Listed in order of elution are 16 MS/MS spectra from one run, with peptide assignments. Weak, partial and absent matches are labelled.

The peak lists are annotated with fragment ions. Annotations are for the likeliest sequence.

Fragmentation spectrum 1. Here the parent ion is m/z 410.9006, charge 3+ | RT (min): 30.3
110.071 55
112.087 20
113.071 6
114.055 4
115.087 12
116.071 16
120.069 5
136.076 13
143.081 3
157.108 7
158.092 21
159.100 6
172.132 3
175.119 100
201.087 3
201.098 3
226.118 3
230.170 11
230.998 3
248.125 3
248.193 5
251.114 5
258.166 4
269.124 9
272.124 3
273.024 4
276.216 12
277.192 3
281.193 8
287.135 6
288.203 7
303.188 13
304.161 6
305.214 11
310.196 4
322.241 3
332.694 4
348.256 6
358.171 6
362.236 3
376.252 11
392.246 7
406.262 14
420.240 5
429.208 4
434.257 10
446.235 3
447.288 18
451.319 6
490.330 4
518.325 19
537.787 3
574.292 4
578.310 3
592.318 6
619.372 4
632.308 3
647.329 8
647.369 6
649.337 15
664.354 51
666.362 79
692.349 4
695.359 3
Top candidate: none found
Measured neutral mass: 1229.680 Da

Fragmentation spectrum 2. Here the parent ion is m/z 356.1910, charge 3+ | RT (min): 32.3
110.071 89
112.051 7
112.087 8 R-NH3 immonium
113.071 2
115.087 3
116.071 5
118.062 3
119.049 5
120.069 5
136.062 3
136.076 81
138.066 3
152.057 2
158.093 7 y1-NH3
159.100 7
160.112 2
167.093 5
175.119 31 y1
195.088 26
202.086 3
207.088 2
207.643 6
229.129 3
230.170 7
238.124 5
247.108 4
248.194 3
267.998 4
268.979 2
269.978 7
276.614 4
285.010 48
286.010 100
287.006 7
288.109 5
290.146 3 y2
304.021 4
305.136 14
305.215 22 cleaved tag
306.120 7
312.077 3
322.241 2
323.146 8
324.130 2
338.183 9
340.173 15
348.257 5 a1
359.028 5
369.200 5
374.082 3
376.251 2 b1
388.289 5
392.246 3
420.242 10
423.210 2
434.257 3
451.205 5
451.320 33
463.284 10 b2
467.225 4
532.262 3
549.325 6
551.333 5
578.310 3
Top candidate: [+304.2071]-ASWGADR
Conf.: 25%
Runners-up: n/a
Measured neutral mass: 1065.551 Da

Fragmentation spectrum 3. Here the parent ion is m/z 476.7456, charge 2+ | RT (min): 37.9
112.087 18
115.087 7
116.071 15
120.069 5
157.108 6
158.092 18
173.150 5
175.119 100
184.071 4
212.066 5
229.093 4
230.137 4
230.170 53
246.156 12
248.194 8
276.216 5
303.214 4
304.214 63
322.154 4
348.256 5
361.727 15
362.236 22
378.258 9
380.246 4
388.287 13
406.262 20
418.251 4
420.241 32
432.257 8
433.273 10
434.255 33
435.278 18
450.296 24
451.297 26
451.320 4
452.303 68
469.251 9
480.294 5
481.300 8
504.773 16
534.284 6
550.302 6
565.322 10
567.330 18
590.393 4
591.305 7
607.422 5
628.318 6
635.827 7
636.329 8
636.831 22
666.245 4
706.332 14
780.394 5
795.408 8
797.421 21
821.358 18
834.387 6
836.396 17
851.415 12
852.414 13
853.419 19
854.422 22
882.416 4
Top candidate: no reliable match
Measured neutral mass: 951.477 Da

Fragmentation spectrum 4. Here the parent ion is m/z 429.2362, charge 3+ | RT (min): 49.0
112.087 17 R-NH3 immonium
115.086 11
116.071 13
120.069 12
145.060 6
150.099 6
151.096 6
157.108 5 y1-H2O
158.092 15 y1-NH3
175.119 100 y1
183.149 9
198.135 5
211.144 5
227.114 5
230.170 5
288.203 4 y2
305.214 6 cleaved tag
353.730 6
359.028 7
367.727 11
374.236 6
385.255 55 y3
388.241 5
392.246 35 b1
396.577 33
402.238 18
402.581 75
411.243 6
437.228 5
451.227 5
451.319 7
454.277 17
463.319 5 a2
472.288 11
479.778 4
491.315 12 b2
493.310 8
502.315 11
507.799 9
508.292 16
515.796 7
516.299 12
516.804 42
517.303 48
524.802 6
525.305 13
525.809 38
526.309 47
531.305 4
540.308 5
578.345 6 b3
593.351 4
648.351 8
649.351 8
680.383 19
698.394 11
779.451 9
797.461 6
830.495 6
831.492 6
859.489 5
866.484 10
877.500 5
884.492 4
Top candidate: [+304.2071]-SVSYC[+57.0215]PLR
Conf.: 70%
Runners-up: n/a
Measured neutral mass: 1284.687 Da

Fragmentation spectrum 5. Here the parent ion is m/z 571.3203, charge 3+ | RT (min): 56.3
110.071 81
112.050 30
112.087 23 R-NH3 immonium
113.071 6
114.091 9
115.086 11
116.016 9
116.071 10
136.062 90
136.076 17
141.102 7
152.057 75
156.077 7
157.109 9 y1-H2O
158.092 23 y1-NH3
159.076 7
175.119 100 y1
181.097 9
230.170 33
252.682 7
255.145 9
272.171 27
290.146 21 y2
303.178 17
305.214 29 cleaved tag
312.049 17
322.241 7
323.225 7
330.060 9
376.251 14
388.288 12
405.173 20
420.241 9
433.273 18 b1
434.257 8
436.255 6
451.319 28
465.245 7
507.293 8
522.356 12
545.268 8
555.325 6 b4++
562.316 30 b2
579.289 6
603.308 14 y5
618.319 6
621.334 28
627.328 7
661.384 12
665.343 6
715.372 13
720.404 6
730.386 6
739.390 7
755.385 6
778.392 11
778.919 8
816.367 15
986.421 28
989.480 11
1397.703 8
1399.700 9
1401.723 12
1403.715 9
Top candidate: [+304.2071]-QEK[+304.2071]DAELDR
Conf.: 80%
Runners-up: n/a
Measured neutral mass: 1710.939 Da

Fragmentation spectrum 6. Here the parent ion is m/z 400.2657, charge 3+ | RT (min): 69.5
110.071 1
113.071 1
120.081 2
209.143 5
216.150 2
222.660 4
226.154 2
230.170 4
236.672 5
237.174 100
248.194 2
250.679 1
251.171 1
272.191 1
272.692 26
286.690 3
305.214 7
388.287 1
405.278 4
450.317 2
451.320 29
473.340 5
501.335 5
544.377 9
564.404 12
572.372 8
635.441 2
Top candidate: no peptide assigned
Measured neutral mass: 1197.775 Da

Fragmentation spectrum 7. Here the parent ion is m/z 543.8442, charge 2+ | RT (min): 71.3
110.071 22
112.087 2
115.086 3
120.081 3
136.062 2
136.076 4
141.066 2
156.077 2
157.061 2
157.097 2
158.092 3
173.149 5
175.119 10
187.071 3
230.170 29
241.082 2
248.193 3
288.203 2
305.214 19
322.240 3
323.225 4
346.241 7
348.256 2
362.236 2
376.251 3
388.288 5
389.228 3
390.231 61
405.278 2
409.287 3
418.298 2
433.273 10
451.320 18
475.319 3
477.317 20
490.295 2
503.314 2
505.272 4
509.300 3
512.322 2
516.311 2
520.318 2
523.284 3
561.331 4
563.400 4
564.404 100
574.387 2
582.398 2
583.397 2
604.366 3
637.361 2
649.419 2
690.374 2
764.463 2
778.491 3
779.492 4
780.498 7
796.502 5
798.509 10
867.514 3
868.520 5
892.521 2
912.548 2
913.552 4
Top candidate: not identified
Measured neutral mass: 1085.674 Da

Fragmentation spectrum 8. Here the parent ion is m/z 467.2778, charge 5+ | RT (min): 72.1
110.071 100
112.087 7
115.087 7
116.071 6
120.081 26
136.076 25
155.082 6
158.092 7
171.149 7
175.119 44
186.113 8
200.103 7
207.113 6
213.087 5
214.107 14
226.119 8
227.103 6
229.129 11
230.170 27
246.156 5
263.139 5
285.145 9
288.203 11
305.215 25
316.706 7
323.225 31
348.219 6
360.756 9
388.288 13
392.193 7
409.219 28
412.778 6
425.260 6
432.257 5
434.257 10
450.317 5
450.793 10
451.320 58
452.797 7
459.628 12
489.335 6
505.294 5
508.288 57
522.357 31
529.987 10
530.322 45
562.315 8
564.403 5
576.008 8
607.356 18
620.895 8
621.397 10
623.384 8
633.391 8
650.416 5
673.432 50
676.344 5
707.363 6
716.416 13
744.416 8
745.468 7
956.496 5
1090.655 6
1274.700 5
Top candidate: not identified
Measured neutral mass: 2331.353 Da

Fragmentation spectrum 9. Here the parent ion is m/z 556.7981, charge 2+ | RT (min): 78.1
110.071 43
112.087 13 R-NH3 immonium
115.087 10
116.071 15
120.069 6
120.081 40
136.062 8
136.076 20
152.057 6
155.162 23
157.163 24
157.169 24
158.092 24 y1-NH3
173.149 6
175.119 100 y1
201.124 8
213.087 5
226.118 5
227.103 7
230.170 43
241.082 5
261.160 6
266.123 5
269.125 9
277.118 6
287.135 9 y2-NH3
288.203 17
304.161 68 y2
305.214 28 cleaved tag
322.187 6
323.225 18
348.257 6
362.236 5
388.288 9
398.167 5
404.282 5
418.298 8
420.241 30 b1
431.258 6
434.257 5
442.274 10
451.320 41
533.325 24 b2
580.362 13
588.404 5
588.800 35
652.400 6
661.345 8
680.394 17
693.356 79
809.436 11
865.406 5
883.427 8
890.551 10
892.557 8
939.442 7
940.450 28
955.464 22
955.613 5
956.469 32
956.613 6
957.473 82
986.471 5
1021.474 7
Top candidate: [+304.2071]-DLSSTER as its M+1 isotope
Conf.: 35%
Runners-up: [+304.2071]-VSSGSSER, 5%
Measured neutral mass: 1111.582 Da (M+1 peak)

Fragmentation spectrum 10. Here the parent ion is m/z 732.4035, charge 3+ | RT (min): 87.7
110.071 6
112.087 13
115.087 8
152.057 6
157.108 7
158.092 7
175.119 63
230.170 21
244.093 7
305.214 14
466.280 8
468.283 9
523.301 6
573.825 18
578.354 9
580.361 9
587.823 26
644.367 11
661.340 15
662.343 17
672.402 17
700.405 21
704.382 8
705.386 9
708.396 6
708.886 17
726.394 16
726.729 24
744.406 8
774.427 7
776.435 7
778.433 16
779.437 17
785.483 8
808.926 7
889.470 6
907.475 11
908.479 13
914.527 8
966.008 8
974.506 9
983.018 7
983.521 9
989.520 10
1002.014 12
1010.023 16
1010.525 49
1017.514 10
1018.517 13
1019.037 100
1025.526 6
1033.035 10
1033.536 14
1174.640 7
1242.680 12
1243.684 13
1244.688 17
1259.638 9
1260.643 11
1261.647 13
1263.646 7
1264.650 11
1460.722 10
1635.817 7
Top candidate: none found
Measured neutral mass: 2194.189 Da

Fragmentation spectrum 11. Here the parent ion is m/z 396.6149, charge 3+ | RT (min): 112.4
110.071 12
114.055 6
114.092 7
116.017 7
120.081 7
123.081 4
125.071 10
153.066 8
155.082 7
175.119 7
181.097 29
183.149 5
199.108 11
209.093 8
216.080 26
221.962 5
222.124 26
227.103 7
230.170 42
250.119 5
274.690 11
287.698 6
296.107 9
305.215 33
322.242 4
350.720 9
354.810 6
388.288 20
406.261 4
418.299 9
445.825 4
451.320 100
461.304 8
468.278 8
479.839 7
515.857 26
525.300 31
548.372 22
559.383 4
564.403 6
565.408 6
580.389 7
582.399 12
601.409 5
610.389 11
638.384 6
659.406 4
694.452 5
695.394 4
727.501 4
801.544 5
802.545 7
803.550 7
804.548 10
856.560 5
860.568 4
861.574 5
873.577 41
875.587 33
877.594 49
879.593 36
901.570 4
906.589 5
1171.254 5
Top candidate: no reliable match
Measured neutral mass: 1186.823 Da

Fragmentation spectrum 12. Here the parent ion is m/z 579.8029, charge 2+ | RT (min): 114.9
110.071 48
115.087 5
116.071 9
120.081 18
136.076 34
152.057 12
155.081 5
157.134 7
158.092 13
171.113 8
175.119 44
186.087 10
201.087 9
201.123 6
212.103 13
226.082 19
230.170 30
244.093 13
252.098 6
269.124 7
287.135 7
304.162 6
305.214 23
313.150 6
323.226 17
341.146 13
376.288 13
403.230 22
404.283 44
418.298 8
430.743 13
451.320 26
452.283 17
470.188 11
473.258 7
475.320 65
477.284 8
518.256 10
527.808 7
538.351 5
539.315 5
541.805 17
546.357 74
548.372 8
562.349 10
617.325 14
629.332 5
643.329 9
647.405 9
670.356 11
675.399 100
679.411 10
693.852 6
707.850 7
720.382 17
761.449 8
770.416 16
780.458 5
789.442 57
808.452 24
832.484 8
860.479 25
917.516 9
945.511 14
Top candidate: unassigned
Measured neutral mass: 1157.591 Da

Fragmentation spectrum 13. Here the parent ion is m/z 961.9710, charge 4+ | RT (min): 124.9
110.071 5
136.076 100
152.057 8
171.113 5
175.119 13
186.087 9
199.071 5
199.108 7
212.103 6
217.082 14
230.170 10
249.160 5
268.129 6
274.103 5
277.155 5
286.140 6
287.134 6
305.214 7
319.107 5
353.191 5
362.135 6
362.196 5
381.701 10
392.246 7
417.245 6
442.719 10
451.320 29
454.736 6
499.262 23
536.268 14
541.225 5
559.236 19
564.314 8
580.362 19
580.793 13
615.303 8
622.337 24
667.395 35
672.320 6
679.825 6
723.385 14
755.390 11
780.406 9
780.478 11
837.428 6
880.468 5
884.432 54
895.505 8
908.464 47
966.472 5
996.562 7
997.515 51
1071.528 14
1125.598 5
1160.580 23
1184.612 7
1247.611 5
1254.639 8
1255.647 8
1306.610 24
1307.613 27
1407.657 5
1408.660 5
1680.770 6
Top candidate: unassigned
Measured neutral mass: 3843.855 Da
A peptide near this m/z would explain some peaks: [+304.2071]-STETGQYLAMDTDGLLYGSQTPNEEC[+57.0215]LFLER (4+), giving 175.119 (y1), 417.245 (y3), 564.314 (y4), 622.337 (b3), 723.385 (b4), 780.406 (b5), 837.428 (y6), 908.464 (b6), 966.472 (y7), 1071.528 (b7), 1184.612 (b8), 1255.647 (b9), 1306.610 (y10), 1407.657 (y11)

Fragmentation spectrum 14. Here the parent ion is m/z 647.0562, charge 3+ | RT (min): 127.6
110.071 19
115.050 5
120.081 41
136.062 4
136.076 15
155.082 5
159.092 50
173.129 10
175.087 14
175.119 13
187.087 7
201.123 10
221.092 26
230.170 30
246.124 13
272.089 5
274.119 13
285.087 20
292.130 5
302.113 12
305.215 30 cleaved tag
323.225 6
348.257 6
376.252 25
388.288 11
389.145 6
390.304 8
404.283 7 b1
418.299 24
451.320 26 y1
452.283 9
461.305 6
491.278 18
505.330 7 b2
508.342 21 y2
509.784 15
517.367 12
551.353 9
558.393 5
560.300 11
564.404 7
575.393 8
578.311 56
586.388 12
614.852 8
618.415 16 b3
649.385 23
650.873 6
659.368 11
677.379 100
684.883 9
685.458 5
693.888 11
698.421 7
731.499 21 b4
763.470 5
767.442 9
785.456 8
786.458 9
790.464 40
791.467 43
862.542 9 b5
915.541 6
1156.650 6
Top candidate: [+304.2071]-VTLLMVGLDNAGK[+304.2071]
Conf.: 85%
Runners-up: n/a
Source protein: ADP-ribosylation factor-like protein 13B (ARL13B, Q3SXY8)
Measured neutral mass: 1938.147 Da
Order not fixed by the main ion series: V6-A11

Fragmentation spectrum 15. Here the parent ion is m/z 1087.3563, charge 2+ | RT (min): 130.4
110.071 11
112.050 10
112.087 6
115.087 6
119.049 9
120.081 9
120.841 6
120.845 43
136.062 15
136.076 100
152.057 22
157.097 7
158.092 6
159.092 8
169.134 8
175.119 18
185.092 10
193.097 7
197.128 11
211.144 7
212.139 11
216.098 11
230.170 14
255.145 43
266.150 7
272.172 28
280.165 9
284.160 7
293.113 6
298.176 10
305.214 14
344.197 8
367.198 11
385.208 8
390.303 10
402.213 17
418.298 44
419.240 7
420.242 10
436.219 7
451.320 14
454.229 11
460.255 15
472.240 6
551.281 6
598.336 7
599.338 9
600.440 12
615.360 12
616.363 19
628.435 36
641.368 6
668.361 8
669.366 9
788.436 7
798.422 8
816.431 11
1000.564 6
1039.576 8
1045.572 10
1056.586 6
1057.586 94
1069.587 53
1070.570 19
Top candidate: unassigned
Measured neutral mass: 2172.698 Da

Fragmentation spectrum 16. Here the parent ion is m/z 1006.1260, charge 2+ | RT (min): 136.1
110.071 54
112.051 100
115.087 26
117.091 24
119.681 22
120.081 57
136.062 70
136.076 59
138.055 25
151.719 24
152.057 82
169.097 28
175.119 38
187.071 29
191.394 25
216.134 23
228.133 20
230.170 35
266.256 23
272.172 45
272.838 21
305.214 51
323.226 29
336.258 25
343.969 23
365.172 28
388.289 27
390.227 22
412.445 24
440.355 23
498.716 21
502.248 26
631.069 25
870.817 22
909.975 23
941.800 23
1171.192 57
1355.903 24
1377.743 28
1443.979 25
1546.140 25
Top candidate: not identified
Measured neutral mass: 2010.237 Da

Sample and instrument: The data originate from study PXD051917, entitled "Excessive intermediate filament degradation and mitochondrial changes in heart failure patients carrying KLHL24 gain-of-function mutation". Sampled organism(s): Homo sapiens. The proteins had been digested by trypsin. Fragmentation: HCD; instrument: Orbitrap Exploris 480.